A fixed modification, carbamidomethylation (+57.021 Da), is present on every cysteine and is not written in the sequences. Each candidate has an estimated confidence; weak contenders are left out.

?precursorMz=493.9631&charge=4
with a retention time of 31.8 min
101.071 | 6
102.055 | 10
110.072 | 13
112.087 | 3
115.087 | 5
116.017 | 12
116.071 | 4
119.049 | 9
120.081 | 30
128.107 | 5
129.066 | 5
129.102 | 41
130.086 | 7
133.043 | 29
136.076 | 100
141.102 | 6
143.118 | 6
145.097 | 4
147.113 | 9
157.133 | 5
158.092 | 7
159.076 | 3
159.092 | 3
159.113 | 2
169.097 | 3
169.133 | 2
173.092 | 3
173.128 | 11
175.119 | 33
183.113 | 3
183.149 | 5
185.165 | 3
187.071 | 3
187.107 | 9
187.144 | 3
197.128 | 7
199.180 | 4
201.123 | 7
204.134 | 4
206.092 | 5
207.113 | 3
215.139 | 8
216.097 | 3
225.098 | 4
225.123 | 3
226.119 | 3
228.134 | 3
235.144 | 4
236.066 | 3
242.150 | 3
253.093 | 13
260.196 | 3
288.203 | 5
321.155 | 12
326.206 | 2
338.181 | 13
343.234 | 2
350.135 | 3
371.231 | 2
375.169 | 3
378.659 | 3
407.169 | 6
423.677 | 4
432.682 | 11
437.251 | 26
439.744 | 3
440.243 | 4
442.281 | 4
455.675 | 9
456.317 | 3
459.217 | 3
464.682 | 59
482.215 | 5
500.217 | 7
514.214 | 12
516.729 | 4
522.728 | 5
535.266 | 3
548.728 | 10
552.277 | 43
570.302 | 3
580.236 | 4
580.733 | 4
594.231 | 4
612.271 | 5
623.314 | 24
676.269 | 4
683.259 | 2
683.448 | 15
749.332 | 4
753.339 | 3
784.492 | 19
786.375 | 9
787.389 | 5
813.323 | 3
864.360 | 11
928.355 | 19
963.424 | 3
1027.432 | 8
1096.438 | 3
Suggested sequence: DHM[+15.9949]REAGDVCYADVYR
Confidence: 0.99
Runners-up: n/a
PTMs: oxidation on M3 | Mass error: +1.5 ppm | Intensity explained: 56% | Bond coverage: 11 of 15 | Observed mass: 1971.823 Da
Fragment assignments: 175.119 y1 +R | 338.181 y2 +Y | 437.251 y3 +V | 552.277 y4 +D | 623.314 y5 +A | 786.375 y6 +Y | 253.093 b2 +DH | 378.659 b6++ | 813.323 b7 +G | 407.169 b7++ | 928.355 b8 +D | 464.682 b8++ | 1027.432 b9 +V | 514.214 b9++ | 594.231 b10++ +C | 158.092 y1-NH3 | 321.155 y2-NH3 | 749.332 b7-CH4SO | 864.360 b8-CH4SO | 455.675 b8-H2O++ | 963.424 b9-CH4SO | 225.098 a2 | 101.071 int AG-CO | 129.066 int AG | 159.076 int AD-CO | 187.071 int AD | 350.135 int YAD | 102.055 imm E | 110.072 imm H | 112.087 imm R-NH3 | 133.043 imm C(cam) | 136.076 imm Y

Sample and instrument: The sample material stems from Homo sapiens. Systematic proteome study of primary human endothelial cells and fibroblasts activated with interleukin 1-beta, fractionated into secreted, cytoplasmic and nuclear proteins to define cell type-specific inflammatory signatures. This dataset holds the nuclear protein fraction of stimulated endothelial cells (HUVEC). Experimental condition: strain: HUVEC (primary human umbilical vein endothelial cells); material: endothelial cells; treatment: interleukin 1-beta; extract: nuclear protein fraction; method: label-free DDA, Q Exactive. Proteins were cut into peptides with trypsin. Precursors were fragmented using HCD.